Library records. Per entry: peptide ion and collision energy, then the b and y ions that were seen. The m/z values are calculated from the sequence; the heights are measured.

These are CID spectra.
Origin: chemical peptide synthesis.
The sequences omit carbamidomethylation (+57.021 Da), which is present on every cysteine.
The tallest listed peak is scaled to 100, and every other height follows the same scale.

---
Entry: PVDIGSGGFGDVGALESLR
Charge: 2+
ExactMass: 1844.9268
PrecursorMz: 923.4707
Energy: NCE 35
x: [1671.822, 1649.813, 1558.738, 1534.786, 1471.706, 1421.702, 1364.680, 1342.664, 1277.648, 1229.580, 1220.627, 1163.605, 1158.543, 1101.521, 1016.537, 1002.453, 959.516, 887.426, 874.944, 844.489, 830.404, 825.410, 767.897, 745.420, 711.355, 688.399, 683.336, 682.844, 639.328, 626.314, 617.362, 610.817, 582.306, 569.293, 504.278, 482.261, 480.261, 425.239, 375.235, 312.155, 288.203]
y: [7, 18, 4, 16, 13, 70, 41, 13, 46, 14, 58, 100, 7, 24, 71, 42, 17, 18, 25, 68, 38, 29, 26, 68, 20, 14, 12, 13, 11, 8, 24, 11, 3, 13, 26, 14, 9, 11, 13, 8, 3]
label: ["b18", "y17", "b17", "y16", "b16", "y15", "y14", "b15", "y13", "b14", "y12", "y11", "b13", "b12", "y10", "b11", "y9", "b10", "y18(2+)", "y8", "b9", "y17(2+)", "y16(2+)", "y7", "y15(2+)", "y6", "b8", "y14(2+)", "y13(2+)", "b7", "y5", "y12(2+)", "y11(2+)", "b6", "y4", "b5", "y9(2+)", "b4", "y3", "b3", "y2"]

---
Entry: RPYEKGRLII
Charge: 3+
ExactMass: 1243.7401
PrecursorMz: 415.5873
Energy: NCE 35
x: [699.488, 674.362, 571.393, 557.330, 546.267, 544.827, 514.371, 500.788, 496.300, 444.246, 366.195, 358.270, 350.247, 337.685, 273.637, 254.161, 245.186, 132.102]
y: [18, 5, 94, 100, 62, 15, 6, 26, 12, 12, 11, 5, 33, 3, 3, 38, 3, 11]
label: ["y6", "b5", "y5", "b9(2+)", "b4", "y9(2+)", "y4", "b8(2+)", "y8(2+)", "b7(2+)", "b6(2+)", "y3", "y6(2+)", "b5(2+)", "b4(2+)", "b2", "y2", "y1"]

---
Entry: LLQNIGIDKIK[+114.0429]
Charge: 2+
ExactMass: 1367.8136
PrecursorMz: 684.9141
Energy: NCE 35
x: [1142.653, 1108.672, 1014.594, 995.588, 900.551, 867.493, 787.467, 752.466, 730.446, 639.382, 628.372, 617.362, 582.361, 571.830, 554.840, 507.801, 502.335, 498.298, 469.277, 450.779, 374.240, 355.234, 261.156, 227.175]
y: [6, 28, 16, 8, 12, 9, 100, 13, 13, 20, 55, 30, 41, 30, 10, 4, 13, 3, 13, 3, 11, 7, 23, 5]
label: ["y9", "b10", "y8", "b9", "y7", "b8", "y6", "b7", "y5", "b6", "y10(2+)", "y4", "b5", "y9(2+)", "b10(2+)", "y8(2+)", "y3", "b9(2+)", "b4", "y7(2+)", "y2", "b3", "y1", "b2"]

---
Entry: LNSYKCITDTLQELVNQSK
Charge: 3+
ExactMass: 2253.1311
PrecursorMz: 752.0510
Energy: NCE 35
x: [1437.704, 1375.706, 1309.646, 1274.659, 1196.562, 1159.632, 1095.514, 1058.584, 1054.520, 1014.009, 1011.004, 980.487, 970.493, 946.975, 945.500, 889.953, 888.962, 879.439, 840.419, 824.914, 817.441, 783.877, 766.355, 744.899, 719.356, 688.399, 655.326, 637.833, 606.325, 598.784, 580.320, 575.315, 548.261, 529.796, 490.747, 478.230, 476.246, 473.254, 440.223, 409.224, 383.681, 362.203, 344.703, 315.166, 288.161, 238.627, 234.145, 228.134]
y: [2, 5, 11, 2, 10, 4, 9, 8, 43, 17, 17, 28, 21, 45, 64, 73, 11, 36, 68, 15, 63, 21, 31, 16, 59, 96, 42, 26, 24, 25, 17, 100, 9, 9, 21, 11, 94, 16, 9, 7, 16, 13, 7, 2, 6, 3, 9, 1]
label: ["b12", "y12", "b11", "y11", "b10", "y10", "b9", "y9", "b18(2+)", "y17(2+)", "b17(2+)", "b8", "y16(2+)", "b16(2+)", "y8", "b15(2+)", "y15(2+)", "b7", "b14(2+)", "y14(2+)", "y7", "b13(2+)", "b6", "y13(2+)", "b12(2+)", "y6", "b11(2+)", "y11(2+)", "b5", "b10(2+)", "y10(2+)", "y5", "b9(2+)", "y9(2+)", "b8(2+)", "b4", "y4", "y8(2+)", "b7(2+)", "y7(2+)", "b6(2+)", "y3", "y6(2+)", "b3", "y5(2+)", "y4(2+)", "y2", "b2"]

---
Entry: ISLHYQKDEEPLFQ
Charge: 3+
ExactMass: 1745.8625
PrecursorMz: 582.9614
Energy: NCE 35
x: [800.904, 727.370, 622.301, 504.282, 294.145]
y: [100, 22, 6, 4, 6]
label: ["b13(2+)", "b12(2+)", "b10(2+)", "y4", "y2"]

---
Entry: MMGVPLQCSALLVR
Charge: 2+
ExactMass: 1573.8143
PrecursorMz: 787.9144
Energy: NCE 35
x: [1400.710, 1312.741, 1301.641, 1188.557, 1156.651, 1059.598, 946.514, 818.455, 757.374, 722.394, 658.425, 656.874, 629.315, 628.363, 578.829, 500.355, 419.178, 387.271, 320.110, 263.088]
y: [2, 3, 1, 2, 100, 2, 5, 6, 2, 1, 2, 3, 1, 2, 29, 2, 10, 2, 9, 4]
label: ["b13", "y12", "b12", "b11", "y10", "y9", "y8", "y7", "b7", "y13(2+)", "y6", "y12(2+)", "b6", "y11(2+)", "y10(2+)", "y4", "b4", "y3", "b3", "b2"]

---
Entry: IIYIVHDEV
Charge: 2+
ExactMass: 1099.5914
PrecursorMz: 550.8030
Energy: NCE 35
x: [987.515, 983.520, 874.430, 854.477, 739.450, 711.367, 602.391, 598.283, 503.323, 499.215, 494.261, 492.263, 437.719, 390.239, 362.156, 227.175]
y: [2, 11, 100, 1, 2, 14, 3, 11, 6, 6, 4, 22, 4, 8, 1, 28]
label: ["y8", "b8", "y7", "b7", "b6", "y6", "b5", "y5", "b4", "y4", "y8(2+)", "b8(2+)", "y7(2+)", "b3", "y3", "b2"]

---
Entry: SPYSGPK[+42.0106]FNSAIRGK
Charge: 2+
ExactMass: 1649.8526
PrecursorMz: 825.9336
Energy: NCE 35
x: [1504.754, 1466.775, 1447.733, 1303.712, 1291.632, 1216.680, 1178.548, 1159.658, 1107.510, 1062.605, 1020.479, 906.436, 892.500, 782.418, 759.367, 752.881, 745.432, 733.891, 724.370, 652.359, 646.320, 631.389, 608.844, 589.777, 589.262, 580.333, 554.259, 544.357, 510.743, 492.209, 473.319, 435.187, 373.219, 360.235, 348.155]
y: [10, 18, 7, 56, 8, 67, 2, 71, 4, 6, 8, 8, 35, 32, 7, 8, 38, 100, 17, 73, 8, 21, 43, 1, 2, 25, 2, 15, 2, 7, 8, 10, 2, 14, 11]
label: ["b14", "y13", "b13", "y12", "b12", "y11", "b11", "y10", "b10", "y9", "b9", "b8", "y8", "y14(2+)", "b7", "b14(2+)", "y7", "y13(2+)", "b13(2+)", "y12(2+)", "b12(2+)", "y6", "y11(2+)", "b11(2+)", "b6", "y10(2+)", "b10(2+)", "y5", "b9(2+)", "b5", "y4", "b4", "y7(2+)", "y3", "b3"]

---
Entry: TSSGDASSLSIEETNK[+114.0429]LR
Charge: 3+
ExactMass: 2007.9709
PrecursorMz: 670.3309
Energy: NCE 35
x: [1203.633, 1116.601, 1003.517, 954.469, 917.937, 910.953, 893.385, 874.474, 867.437, 861.395, 838.926, 806.353, 781.413, 745.894, 702.378, 693.269, 658.862, 644.384, 606.237, 602.320, 558.804, 530.341, 519.205, 502.262, 448.167, 437.741, 373.219, 288.203]
y: [2, 1, 5, 8, 1, 72, 3, 6, 34, 2, 11, 2, 25, 30, 11, 1, 60, 7, 3, 100, 3, 3, 2, 3, 2, 1, 2, 4]
label: ["y9", "y8", "y7", "y17(2+)", "b17(2+)", "y16(2+)", "b10", "y6", "y15(2+)", "b16(2+)", "y14(2+)", "b9", "y13(2+)", "y12(2+)", "y11(2+)", "b8", "y10(2+)", "y4", "b7", "y9(2+)", "y8(2+)", "y3", "b6", "y7(2+)", "b5", "y6(2+)", "y5(2+)", "y2"]

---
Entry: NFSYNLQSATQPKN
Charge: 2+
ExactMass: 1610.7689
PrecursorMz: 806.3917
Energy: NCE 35
x: [1351.628, 1350.665, 1263.633, 1254.575, 1126.516, 1100.569, 1025.469, 986.527, 954.432, 873.442, 867.400, 749.370, 745.384, 740.365, 739.341, 675.836, 658.352, 632.320, 626.257, 587.315, 550.788, 512.214, 493.767, 486.267, 358.208, 349.151, 262.119, 261.156]
y: [12, 29, 13, 100, 14, 23, 11, 12, 3, 25, 14, 3, 53, 9, 14, 19, 18, 5, 4, 20, 2, 2, 7, 13, 81, 3, 6, 4]
label: ["b12", "y12", "y11", "b11", "b10", "y10", "b9", "y9", "b8", "y8", "b7", "y13(2+)", "y7", "b13(2+)", "b6", "y12(2+)", "y6", "y11(2+)", "b5", "y5", "y10(2+)", "b4", "y9(2+)", "y4", "y3", "b3", "b2", "y2"]

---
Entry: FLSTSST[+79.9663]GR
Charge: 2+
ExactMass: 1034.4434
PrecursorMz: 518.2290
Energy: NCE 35
x: [888.382, 775.298, 688.266, 623.304, 587.219, 536.271, 500.186, 449.239, 444.695, 413.154, 388.153, 348.192, 261.160, 232.140, 175.119]
y: [3, 100, 14, 1, 13, 3, 68, 5, 3, 4, 3, 9, 37, 4, 2]
label: ["y8", "y7", "y6", "b6", "y5", "b5", "y4", "b4", "y8(2+)", "y3", "y7(2+)", "b3", "b2", "y2", "y1"]

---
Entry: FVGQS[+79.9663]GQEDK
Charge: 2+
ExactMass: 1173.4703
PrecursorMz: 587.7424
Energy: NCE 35
x: [1028.372, 1027.409, 928.341, 913.345, 871.319, 784.303, 743.261, 656.244, 599.223, 576.262, 519.241, 464.674, 436.163, 432.224, 391.182, 372.134, 304.166, 262.140, 247.144]
y: [6, 4, 100, 5, 3, 4, 16, 3, 2, 20, 5, 24, 1, 6, 7, 2, 8, 9, 33]
label: ["b9", "y9", "y8", "b8", "y7", "b7", "y6", "b6", "b5", "y5", "y4", "y8(2+)", "y7(2+)", "b4", "y3", "y6(2+)", "b3", "y2", "b2"]

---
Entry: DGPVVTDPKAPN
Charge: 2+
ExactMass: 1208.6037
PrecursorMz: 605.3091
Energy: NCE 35
x: [980.505, 909.468, 841.441, 742.373, 684.320, 641.325, 569.293, 547.796, 539.282, 526.298, 519.285, 490.756, 468.245, 455.237, 429.246, 371.690, 369.177, 301.151, 270.108, 230.114]
y: [38, 7, 37, 100, 32, 23, 32, 10, 12, 64, 28, 6, 68, 4, 4, 4, 14, 3, 5, 16]
label: ["b10", "b9", "y8", "y7", "b7", "y6", "b6", "y11(2+)", "b11(2+)", "y5", "y10(2+)", "b10(2+)", "b5", "b9(2+)", "y4", "y7(2+)", "b4", "y3", "b3", "y2"]